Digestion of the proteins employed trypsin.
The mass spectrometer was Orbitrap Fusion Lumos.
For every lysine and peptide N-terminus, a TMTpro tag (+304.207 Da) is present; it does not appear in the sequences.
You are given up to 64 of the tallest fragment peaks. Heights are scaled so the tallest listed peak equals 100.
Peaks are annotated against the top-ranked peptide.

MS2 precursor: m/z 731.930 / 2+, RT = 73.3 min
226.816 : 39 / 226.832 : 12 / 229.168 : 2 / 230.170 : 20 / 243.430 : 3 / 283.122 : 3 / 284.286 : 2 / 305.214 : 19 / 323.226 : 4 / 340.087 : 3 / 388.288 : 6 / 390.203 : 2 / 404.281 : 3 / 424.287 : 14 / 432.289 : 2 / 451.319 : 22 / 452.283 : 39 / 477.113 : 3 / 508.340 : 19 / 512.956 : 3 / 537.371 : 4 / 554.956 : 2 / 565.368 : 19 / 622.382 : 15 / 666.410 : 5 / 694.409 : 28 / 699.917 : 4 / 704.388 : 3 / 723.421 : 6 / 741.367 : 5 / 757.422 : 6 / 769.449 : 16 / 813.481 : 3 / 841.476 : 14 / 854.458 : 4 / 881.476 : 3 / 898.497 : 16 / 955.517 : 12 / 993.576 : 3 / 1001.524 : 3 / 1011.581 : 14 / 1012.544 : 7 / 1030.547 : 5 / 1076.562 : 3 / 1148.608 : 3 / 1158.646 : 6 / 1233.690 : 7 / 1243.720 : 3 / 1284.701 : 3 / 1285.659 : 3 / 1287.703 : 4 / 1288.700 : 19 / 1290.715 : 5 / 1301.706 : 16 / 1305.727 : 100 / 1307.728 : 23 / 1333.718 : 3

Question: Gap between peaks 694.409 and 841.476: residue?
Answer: For a gap of 147.067, the match is phenylalanine (F), with residue mass 147.068.

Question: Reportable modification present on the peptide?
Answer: No modification to report.

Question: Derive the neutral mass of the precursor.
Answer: It comes to 1461.845 Da, via (m/z − 1.00728) × 2.

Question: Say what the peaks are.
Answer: 451.32 -> y1, 508.34 -> y2, 622.38 -> y3, 769.45 -> y4, 898.50 -> y5, 1011.58 -> y6, 452.28 -> b1, 565.37 -> b2, 694.41 -> b3, 841.48 -> b4, 955.52 -> b5, 1012.54 -> b6, 881.48 -> y5-NH3, 993.58 -> y6-H2O, 424.29 -> a1, 537.37 -> a2, 666.41 -> a3, 813.48 -> a4, 723.42 -> parent-NH3(2+), 390.20 -> int IEF, 305.21 -> whole tag

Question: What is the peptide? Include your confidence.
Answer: FIEFNGK (confidence 99%)